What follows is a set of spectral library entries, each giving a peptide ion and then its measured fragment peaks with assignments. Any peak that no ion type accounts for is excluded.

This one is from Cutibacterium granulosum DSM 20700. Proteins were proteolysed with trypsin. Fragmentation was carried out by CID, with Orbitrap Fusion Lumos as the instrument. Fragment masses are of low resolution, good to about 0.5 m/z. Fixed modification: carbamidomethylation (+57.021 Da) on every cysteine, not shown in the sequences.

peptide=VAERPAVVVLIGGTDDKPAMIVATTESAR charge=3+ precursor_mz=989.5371
(664.3, 15) "y6"
(723.4, 15) "b7"
(724.4, 5) "b7 M+1"
(735.4, 27) "y7"
(736.4, 10) "y7 M+1"
(745.6, 6) "y14(2+)"
(822.6, 18) "b8"
(823.5, 5) "b8 M+1"
(834.5, 29) "y8"
(835.4, 6) "y8 M+1"
(893.6, 5) "a9"
(921.6, 27) "b9"
(922.6, 13) "b9 M+1"
(947.6, 18) "y9"
(1006.8, 5) "a10"
(1034.7, 34) "b10"
(1035.7, 13) "b10 M+1"
(1078.6, 6) "y10"
(1119.8, 9) "a11"
(1147.8, 47) "b11"
(1148.8, 34) "b11 M+1"
(1149.7, 16) "y11"
(1150.7, 5) "y11 M+1"
(1204.9, 15) "b12"
(1205.9, 8) "b12 M+1"
(1246.7, 100) "y12"
(1247.7, 63) "y12 M+1"
(1261.8, 8) "b13"
(1477.9, 11) "b15"
(1593.0, 15) "b16"
(1594.0, 7) "b16 M+1"
(1820.0, 5) "y18"
(1821.0, 6) "y18 M+1"
Chance of being right: 0.99

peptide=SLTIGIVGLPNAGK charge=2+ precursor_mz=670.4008
(302.2, 10) "b3"
(397.2, 13) "b4-H2O"
(415.2, 14) "b4"
(454.3, 11) "b5-H2O"
(455.2, 4) "b5-H2O M+1"
(468.2, 4) "y5-H2O"
(472.4, 8) "b5"
(486.3, 70) "y5"
(487.3, 10) "y5 M+1"
(567.4, 35) "b6-H2O"
(570.6, 6) "y12(2+)"
(585.4, 16) "b6"
(599.3, 31) "y6"
(600.3, 6) "y6 M+1"
(656.4, 100) "y7"
(657.4, 16) "y7 M+1"
(684.5, 10) "b7"
(685.6, 5) "b7 M+1"
(723.6, 7) "b8-H2O"
(741.6, 15) "b8"
(755.5, 44) "y8"
(756.4, 18) "y8 M+1"
(836.6, 15) "b9-H2O"
(837.6, 5) "b9-H2O M+1"
(854.6, 14) "b9"
(855.6, 6) "b9 M+1"
(868.5, 10) "y9"
(925.6, 27) "y10"
(926.5, 12) "y10 M+1"
(1038.7, 7) "y11"
(1039.6, 5) "y11 M+1"
(1136.7, 8) "b12"
Chance of being right: 0.99

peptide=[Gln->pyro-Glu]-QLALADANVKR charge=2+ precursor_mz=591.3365
(175.1, 10) "y1"
(268.1, 4) "a3"
(296.2, 13) "b3"
(303.2, 17) "y2"
(381.2, 39) "a4"
(402.4, 8) "y3"
(409.3, 55) "b4"
(410.3, 12) "b4 M+1"
(443.8, 21) "y8(2+)"
(479.3, 6) "y9(2+)"
(480.2, 44) "b5"
(481.3, 2) "b5 M+1"
(516.3, 20) "y4"
(517.3, 8) "y4 M+1"
(570.4, 12) "y5-NH3"
(582.2, 18) "p-H2O(2+)"
(587.4, 61) "y5"
(588.4, 5) "y5 M+1"
(595.3, 9) "b6"
(666.5, 5) "b7"
(685.4, 7) "y6-NH3"
(686.5, 3) "y6-NH3 M+1"
(702.4, 100) "y6"
(703.4, 22) "y6 M+1"
(773.4, 87) "y7"
(774.4, 29) "y7 M+1"
(879.5, 11) "b9"
(880.5, 7) "b9 M+1"
(886.6, 6) "y8"
(887.5, 3) "y8 M+1"
(957.7, 2) "y9"
Chance of being right: 0.99

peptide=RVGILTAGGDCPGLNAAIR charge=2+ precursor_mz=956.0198
(714.5, 8) "y7"
(794.4, 3) "y8-NH3"
(811.5, 9) "y8"
(825.5, 5) "b9"
(923.5, 12) "b10-NH3"
(940.6, 94) "b10"
(941.6, 56) "b10 M+1"
(971.6, 100) "y9"
(972.5, 54) "y9 M+1"
(1100.7, 11) "b11"
(1101.5, 7) "b11 M+1"
(1254.8, 6) "b13"
(1354.8, 11) "y14-H2O"
(1367.9, 7) "b14"
(1372.8, 5) "y14"
(1738.0, 9) "y18-NH3"
(1738.8, 5) "y18-NH3 M+1"
Chance of being right: 0.99

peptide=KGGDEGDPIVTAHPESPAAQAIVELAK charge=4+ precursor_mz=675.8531
(331.2, 16) "y3"
(436.4, 15) "y8(2+)"
(460.2, 22) "y4"
(484.9, 23) "b10(2+)"
(559.3, 100) "y5"
(560.3, 31) "y5 M+1"
(610.7, 41) "b19(3+)"
(630.4, 10) "b13-H2O(2+)"
(672.3, 15) "y6"
(743.5, 82) "y7"
(744.5, 42) "y7 M+1"
(871.6, 17) "y8 or b18-NH3(2+)"
(880.2, 67) "b18(2+)"
(915.6, 21) "b19(2+)"
(979.7, 15) "b20(2+)"
Chance of being right: 0.99